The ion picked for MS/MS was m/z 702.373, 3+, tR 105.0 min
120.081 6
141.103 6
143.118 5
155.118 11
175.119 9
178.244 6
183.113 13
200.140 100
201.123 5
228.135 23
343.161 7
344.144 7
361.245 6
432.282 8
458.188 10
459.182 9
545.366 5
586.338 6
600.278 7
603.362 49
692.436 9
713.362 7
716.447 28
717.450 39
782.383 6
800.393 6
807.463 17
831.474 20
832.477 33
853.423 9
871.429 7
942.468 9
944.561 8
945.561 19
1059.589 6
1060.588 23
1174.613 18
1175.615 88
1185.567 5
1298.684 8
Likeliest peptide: SLFHDLSAAENLDFIATLK
Certainty: high
Modified residues: none; Share of listed intensity explained: 18%; Cleavages seen: 11 of 18; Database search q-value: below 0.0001; Observed mass: 2104.097 Da; Order not shown by the fragments: S1-L2, F3-D5, E10-L12, T17-K19
Peak labels: F immonium (120.081), b2-H2O (183.113), b2 (201.123), y3 (361.245), y4 (432.282), y5 (545.366), b5 (600.278), y6 (692.436), b6 (713.362), b7-H2O (782.383), b7 (800.393), y7 (807.463), b8-H2O (853.423), b8 (871.429), b9 (942.468)

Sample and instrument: The origin of the sample is Moorella thermoacetica ATCC 39073. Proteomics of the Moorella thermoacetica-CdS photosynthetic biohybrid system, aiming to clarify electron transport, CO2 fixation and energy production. Conditions of this sample: strain: ATCC 39073. Digestion was done with trypsin. Measured on Orbitrap Fusion Lumos (HCD).